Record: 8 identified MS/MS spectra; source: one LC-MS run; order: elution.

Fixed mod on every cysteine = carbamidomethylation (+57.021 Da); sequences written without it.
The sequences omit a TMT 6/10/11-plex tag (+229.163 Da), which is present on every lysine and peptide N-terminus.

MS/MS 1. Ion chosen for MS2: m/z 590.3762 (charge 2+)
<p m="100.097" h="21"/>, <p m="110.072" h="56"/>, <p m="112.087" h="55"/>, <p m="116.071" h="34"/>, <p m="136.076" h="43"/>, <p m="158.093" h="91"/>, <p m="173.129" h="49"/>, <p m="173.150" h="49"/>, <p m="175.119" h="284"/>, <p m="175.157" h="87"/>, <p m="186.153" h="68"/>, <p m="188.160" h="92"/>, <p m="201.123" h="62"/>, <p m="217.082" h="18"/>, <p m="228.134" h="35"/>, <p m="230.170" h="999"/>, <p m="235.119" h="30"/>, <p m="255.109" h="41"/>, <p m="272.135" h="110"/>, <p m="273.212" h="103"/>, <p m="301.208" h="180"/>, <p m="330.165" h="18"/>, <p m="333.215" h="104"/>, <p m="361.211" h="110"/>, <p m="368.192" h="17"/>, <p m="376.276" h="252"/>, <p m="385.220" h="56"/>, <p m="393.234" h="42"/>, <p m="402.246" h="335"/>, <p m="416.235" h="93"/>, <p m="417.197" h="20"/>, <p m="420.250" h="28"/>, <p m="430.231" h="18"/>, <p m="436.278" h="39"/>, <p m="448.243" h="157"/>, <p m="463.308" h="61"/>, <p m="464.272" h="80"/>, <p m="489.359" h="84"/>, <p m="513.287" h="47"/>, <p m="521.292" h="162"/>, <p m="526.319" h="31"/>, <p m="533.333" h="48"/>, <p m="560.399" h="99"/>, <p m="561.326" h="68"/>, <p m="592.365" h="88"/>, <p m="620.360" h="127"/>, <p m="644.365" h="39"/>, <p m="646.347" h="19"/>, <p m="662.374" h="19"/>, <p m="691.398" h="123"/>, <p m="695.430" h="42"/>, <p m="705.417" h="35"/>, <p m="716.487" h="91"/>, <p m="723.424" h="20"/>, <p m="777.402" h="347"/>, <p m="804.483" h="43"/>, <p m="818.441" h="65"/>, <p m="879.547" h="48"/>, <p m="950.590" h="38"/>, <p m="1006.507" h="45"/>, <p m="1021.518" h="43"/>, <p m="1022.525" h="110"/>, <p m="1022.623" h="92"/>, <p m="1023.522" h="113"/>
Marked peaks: 376.276 is y1 | 489.359 is y2 | 560.399 is y3 | 716.487 is y5 | 879.547 is y6 | 301.208 is b1 | 464.272 is b2 | 521.292 is b3 | 620.360 is b4 | 691.398 is b5 | 804.483 is b6 | 273.212 is a1 | 436.278 is a2 | 592.365 is a4 | 228.134 is internal GVA | 136.076 is Imm-Y | 230.170 is intact tag
ID: AYGVALK
Match confidence: near certain
Likely co-fragmented peptide: MSITDLNR (2+), giving 175.119 is y1 | 402.246 is y3 | 448.243 is b2 | 561.326 is b3 | 662.374 is b4 | 777.402 is b5 | 818.441 is y7

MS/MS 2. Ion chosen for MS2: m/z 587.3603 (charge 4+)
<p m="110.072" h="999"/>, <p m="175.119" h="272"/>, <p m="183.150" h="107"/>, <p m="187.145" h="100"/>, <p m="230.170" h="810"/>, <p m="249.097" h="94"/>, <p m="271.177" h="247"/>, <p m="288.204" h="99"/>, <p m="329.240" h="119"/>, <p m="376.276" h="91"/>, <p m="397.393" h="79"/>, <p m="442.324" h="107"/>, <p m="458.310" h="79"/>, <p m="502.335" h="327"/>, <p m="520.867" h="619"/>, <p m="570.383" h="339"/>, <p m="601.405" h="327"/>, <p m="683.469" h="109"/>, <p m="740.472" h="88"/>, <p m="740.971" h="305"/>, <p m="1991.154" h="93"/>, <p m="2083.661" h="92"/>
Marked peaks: 175.119 is y1 | 288.204 is y2 | 502.335 is y4 | 601.405 is y5 | 329.240 is b1 | 442.324 is b2 | 570.383 is b3 | 683.469 is b4 | 520.867 is b5++ | 740.472 is b9++ | 271.177 is y2-NH3 | 110.072 is Imm-H | 230.170 is intact tag
ID: VLQLKPINDEHVTIIR
Match confidence: near certain

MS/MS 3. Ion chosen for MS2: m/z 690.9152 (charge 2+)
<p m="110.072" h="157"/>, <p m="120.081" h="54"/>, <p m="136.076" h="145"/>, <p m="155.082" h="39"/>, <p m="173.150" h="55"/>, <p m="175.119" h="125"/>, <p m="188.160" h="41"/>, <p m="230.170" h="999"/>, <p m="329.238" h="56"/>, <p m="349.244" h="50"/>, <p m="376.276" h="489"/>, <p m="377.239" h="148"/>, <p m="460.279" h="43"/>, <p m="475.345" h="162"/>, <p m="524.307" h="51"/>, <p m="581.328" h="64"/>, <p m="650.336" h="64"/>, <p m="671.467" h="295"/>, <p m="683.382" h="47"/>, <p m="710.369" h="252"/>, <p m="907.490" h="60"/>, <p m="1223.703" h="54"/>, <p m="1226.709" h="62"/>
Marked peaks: 376.276 is y1 | 475.345 is y2 | 671.467 is y4 | 377.239 is b1 | 524.307 is b2 | 581.328 is b3 | 710.369 is b4 | 349.244 is a1 | 120.081 is Imm-F | 230.170 is intact tag
ID: FFGEPVVK
Match confidence: near certain

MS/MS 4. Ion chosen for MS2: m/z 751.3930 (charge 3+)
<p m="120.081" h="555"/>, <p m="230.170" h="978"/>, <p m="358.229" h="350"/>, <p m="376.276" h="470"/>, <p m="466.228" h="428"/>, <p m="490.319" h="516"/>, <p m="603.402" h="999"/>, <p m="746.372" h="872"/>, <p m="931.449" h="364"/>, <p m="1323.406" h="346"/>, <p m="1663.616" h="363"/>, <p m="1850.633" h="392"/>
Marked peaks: 376.276 is y1 | 490.319 is y2 | 603.402 is y3 | 358.229 is b1 | 746.372 is b4 | 931.449 is b6 | 120.081 is Imm-F | 230.170 is intact tag
ID: QLCDNAGFDATNILNK
Match confidence: very likely

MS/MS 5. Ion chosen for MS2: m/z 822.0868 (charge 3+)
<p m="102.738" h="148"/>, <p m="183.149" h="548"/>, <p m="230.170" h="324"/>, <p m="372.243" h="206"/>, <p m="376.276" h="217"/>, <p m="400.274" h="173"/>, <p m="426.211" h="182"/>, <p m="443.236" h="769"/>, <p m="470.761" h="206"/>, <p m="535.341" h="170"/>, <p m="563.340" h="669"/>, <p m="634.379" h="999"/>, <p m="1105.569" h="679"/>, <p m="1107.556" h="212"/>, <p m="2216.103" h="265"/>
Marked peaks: 443.236 is y4 | 400.274 is b2 | 563.340 is b3 | 634.379 is b4 | 1105.569 is b9 | 426.211 is y4-NH3 | 535.341 is a3 | 230.170 is intact tag
ID: IGYAPTTGDPIEEFTTVPGNR
Match confidence: very likely

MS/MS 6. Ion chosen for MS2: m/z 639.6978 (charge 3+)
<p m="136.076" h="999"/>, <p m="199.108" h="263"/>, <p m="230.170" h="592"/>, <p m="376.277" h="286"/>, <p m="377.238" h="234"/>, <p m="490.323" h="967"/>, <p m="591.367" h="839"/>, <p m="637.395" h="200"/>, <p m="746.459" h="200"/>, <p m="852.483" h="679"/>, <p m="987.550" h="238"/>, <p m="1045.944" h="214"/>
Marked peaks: 376.277 is y1 | 591.367 is y3 | 377.238 is b1 | 490.323 is b2 | 637.395 is b3 | 852.483 is b6 | 199.108 is internal PT | 136.076 is Imm-Y | 230.170 is intact tag
ID: FLFGTGYPTITNK
Match confidence: near certain

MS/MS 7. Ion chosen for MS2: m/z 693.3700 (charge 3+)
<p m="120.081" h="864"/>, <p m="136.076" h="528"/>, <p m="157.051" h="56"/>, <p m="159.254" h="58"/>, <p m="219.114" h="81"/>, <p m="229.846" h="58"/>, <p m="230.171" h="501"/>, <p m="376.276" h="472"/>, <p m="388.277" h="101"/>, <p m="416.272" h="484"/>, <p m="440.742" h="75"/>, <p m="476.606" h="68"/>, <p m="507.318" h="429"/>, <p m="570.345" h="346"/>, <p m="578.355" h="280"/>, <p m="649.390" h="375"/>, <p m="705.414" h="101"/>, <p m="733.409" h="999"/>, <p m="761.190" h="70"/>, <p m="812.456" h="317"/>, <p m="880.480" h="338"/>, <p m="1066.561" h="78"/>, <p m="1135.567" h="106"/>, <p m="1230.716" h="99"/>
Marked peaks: 376.276 is y1 | 507.318 is y2 | 578.355 is y3 | 649.390 is y4 | 812.456 is y5 | 416.272 is b2 | 570.345 is b4 | 733.409 is b5 | 880.480 is b6 | 1135.567 is b9-H2O | 388.277 is a2 | 705.414 is a5 | 219.114 is internal FA | 120.081 is Imm-F | 136.076 is Imm-Y | 230.171 is intact tag
ID: SVPGYFADSLYAAMK
Match confidence: near certain

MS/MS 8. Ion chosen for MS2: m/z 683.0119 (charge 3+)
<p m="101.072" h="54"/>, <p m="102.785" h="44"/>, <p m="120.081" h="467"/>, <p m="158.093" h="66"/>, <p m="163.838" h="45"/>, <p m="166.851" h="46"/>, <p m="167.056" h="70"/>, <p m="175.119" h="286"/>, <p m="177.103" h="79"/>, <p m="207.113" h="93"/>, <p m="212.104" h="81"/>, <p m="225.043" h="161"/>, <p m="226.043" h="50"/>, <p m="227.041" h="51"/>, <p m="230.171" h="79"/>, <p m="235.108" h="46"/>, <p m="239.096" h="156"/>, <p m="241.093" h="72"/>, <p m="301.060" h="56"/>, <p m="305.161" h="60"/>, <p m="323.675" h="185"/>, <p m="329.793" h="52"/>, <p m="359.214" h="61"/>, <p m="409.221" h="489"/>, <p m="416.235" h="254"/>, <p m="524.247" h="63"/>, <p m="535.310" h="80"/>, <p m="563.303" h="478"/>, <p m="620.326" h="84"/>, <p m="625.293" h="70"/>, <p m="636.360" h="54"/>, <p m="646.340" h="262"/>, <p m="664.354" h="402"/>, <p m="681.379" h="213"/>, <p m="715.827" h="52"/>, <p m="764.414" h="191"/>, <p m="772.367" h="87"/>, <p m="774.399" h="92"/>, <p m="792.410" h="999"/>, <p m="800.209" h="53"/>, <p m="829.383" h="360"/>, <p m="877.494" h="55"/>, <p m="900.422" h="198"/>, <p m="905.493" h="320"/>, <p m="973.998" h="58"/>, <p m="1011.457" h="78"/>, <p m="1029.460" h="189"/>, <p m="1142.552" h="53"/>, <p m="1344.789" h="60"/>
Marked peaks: 175.119 is y1 | 409.221 is y3 | 524.247 is y4 | 625.293 is y5 | 772.367 is y6 | 829.383 is y7 | 900.422 is y8 | 1029.460 is y9 | 1142.552 is y10 | 359.214 is b1 | 416.235 is b2 | 563.303 is b3 | 664.354 is b4 | 792.410 is b5 | 905.493 is b6 | 158.093 is y1-NH3 | 305.161 is y2-NH3 | 1011.457 is y9-H2O | 646.340 is b4-H2O | 774.399 is b5-H2O | 535.310 is a3 | 636.360 is a4 | 764.414 is a5 | 877.494 is a6 | 207.113 is internal SF-CO | 235.108 is internal SF | 101.072 is Imm-Q | 120.081 is Imm-F | 230.171 is intact tag
ID: EGFTQLLEAGFTDSFR
Match confidence: near certain

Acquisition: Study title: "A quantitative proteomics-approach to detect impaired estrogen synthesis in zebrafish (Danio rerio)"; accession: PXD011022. The sample originates from Danio rerio. Sample conditions: material: testis; time: 21 days exposure. Protease used: trypsin. Acquired on Q Exactive.